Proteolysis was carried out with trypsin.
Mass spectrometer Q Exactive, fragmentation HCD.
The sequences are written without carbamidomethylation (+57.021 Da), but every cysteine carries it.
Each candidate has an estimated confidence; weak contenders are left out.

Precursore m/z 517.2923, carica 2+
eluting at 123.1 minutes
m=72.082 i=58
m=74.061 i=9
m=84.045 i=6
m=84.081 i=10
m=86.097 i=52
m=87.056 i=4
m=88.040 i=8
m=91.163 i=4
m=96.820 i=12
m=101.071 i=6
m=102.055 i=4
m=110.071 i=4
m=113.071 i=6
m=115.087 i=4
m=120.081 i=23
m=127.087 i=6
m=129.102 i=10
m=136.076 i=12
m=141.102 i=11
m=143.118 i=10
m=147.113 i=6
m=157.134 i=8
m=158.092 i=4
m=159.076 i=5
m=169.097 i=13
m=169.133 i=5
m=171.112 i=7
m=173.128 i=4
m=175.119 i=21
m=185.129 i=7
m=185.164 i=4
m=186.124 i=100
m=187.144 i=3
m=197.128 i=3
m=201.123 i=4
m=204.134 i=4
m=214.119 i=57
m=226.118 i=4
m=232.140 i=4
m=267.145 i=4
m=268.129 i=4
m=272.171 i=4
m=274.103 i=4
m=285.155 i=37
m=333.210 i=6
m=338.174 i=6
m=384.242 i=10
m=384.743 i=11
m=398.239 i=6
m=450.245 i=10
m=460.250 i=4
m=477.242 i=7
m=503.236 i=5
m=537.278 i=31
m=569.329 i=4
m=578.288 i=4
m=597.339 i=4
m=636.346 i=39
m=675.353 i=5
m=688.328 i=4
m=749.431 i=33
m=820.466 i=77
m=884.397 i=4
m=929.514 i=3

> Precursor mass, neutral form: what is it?
Computed: 1032.570 Da. Method: (m/z − 1.00728) × 2.

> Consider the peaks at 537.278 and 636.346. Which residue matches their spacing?
Taking the difference yields 99.068, in agreement with valine (V), residue mass 99.068.

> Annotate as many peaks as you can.
mz,ion
175.119,y1 +R
450.245,y4 +GAF
537.278,y5 +S
636.346,y6 +V
749.431,y7 +L
820.466,y8 +A
214.119,b2 +NV
285.155,b3 +A
398.239,b4 +L
158.092,y1-17
267.145,b3-18
268.129,b3-17
87.056,a1
186.124,a2
143.118,internal-VA-28
157.134,internal-AL-28
171.112,internal-VA
185.129,internal-AL
72.082,imm. V
86.097,imm. L/I
120.081,imm. F

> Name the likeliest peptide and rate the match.
NVALVSGAFR (99%)

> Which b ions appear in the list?
b2, b3 and b4.